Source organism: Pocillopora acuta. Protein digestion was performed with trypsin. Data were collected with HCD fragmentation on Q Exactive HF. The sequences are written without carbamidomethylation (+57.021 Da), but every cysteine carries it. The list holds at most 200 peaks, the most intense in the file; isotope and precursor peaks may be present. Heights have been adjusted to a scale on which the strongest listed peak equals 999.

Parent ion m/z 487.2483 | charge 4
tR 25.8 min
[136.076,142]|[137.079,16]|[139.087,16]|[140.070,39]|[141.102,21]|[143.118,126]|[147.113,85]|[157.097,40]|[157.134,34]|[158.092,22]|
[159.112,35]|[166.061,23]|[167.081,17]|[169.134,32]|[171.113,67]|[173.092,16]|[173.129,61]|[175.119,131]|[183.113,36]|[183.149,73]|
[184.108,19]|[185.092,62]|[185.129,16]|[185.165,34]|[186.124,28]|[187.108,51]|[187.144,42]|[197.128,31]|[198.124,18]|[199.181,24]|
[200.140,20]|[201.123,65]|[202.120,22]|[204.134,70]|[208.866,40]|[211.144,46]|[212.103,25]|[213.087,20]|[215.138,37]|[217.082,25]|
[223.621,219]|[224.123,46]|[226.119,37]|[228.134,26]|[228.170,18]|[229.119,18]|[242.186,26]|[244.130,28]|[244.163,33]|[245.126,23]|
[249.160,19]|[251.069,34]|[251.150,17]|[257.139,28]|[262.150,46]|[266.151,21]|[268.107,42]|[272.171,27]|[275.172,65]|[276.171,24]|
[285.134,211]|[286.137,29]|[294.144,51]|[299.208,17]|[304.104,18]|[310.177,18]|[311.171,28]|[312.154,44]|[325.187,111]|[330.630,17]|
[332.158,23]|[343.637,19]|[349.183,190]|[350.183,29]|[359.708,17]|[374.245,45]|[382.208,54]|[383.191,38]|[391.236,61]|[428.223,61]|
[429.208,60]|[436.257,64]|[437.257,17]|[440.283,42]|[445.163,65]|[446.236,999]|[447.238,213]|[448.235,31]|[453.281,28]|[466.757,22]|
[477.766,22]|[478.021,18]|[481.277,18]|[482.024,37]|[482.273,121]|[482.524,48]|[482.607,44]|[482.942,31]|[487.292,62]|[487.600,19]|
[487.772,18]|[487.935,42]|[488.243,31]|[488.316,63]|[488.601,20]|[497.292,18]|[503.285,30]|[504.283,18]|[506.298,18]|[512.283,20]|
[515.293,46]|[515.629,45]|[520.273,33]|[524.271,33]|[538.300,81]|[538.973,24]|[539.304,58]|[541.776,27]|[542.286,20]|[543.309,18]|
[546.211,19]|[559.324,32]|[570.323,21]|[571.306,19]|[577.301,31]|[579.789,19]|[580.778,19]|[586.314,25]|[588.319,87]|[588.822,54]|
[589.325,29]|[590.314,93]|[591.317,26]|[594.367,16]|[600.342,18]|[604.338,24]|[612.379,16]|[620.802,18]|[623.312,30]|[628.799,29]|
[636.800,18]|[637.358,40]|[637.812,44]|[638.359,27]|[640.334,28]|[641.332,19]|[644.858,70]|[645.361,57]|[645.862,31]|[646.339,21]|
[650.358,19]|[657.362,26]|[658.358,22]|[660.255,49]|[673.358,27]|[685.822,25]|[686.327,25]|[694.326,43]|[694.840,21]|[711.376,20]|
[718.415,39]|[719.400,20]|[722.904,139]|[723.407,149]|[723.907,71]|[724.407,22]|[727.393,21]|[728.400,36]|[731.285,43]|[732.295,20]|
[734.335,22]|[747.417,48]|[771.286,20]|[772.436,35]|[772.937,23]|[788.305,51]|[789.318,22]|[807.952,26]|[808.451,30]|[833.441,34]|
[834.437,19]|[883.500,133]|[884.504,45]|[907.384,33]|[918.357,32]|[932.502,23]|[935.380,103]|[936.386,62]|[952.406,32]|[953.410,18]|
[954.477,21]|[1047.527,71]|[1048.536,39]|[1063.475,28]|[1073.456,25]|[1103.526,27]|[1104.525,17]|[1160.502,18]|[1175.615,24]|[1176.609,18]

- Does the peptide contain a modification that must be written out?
  No.

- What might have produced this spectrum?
  #1 FHCTNAGFKPLNIPSSR (confidence 99%)

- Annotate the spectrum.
  158.09 → y1-NH3
175.12 → y1
223.62 → y4^2
224.12 → y4^2+i
245.13 → y2-NH3
257.14 → a2
262.15 → y2
285.13 → b2
286.14 → b2+i
325.19 → PLN internal
330.63 → b5^2
332.16 → y3-NH3
349.18 → y3
350.18 → y3+i
428.22 → y4-H2O
429.21 → y4-NH3
445.16 → b3
446.24 → y4
447.24 → y4+i
453.28 → KPLN internal
497.29 → y9-H2O^2
506.30 → y9^2
542.29 → y5-NH3
546.21 → b4
559.32 → y5
628.80 → b11-NH3^2
660.26 → b5
673.36 → y6
685.82 → b12-NH3^2
686.33 → b12-NH3^2+i
694.33 → b12^2
731.29 → b6
732.30 → b6+i
771.29 → b7-NH3
788.31 → b7
883.50 → y8
884.50 → y8+i
907.38 → a8
918.36 → b8-NH3
935.38 → b8
936.39 → b8+i
1063.48 → b9
Another precursor seems to contribute: QTVAVGVIKDVDKSEVAGK [z=4] - y1 147.11, y2 204.13, y3 275.17, y5 503.29, y6 590.31, y9 932.50, y10 1047.53